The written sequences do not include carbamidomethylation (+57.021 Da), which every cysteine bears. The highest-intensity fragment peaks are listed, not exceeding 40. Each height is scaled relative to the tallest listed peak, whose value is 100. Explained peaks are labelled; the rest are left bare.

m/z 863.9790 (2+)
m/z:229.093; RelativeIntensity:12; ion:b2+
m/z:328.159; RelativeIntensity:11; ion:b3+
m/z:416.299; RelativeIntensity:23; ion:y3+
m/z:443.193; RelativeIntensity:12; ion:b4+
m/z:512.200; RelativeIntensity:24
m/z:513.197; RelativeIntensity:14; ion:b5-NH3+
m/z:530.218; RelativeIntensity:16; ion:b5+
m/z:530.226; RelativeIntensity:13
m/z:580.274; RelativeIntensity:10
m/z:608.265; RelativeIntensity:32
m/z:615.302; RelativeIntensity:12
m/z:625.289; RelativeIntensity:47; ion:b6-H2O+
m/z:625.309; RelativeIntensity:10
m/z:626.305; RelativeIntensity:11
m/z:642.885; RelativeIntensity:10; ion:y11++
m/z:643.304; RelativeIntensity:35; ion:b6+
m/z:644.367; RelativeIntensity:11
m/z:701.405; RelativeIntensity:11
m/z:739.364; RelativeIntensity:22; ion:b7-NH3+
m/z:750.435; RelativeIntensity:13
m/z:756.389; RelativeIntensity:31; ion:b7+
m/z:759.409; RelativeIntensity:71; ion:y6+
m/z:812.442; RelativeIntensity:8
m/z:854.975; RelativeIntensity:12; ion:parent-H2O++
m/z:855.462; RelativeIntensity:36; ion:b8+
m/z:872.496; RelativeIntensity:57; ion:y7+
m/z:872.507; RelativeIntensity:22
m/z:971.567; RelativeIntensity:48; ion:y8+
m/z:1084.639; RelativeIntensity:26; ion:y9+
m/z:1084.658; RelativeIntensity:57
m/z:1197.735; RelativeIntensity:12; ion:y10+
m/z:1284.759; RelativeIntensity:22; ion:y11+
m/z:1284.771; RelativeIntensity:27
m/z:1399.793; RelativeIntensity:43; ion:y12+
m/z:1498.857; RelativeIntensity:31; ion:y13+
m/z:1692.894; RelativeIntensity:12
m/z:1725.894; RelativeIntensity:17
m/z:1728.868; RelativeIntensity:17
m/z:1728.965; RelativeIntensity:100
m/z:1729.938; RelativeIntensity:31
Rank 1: NNVDSLIVINNDKLR
Certainty: 99%
Other candidates: none close
Calculated mass: 1725.9373 Da | Precursor error: +3.5 ppm | Intensity explained: 58% | Backbone bonds with an ion: 9 of 14 | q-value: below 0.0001 | Organism: Chryseobacterium nematophagum

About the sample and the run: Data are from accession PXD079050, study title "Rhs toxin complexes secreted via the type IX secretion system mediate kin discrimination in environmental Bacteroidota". The origin of the sample is Chryseobacterium nematophagum. Sample details: material: culture supernatant (secreted proteins); time: overnight culture; extract: TCA precipitation. Enzyme: trypsin. MS/MS acquired on timsTOF HT.